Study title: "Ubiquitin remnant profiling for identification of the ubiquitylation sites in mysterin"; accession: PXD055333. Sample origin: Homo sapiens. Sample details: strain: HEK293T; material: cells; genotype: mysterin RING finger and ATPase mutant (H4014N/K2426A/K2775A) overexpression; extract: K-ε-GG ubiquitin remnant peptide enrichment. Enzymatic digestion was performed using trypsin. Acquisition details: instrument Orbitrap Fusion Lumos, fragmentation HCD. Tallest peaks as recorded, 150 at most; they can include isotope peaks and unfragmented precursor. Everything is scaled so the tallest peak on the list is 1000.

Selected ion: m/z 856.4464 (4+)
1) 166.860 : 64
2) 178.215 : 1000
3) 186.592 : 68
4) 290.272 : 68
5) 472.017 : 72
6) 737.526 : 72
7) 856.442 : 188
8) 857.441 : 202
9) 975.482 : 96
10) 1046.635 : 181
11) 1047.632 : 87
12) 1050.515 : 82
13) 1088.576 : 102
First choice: LLILIHDDLPTELC[Carbamidomethyl]GFQGAEVLSENDLK[GG]R
Chance of being right: 60%
Precursor neutral mass: 3421.756 Da
Matched peaks:
precursor⁴⁺: 856.442
y7: 975.482
b9: 1046.635
b9 isotope: 1047.632
y8: 1088.576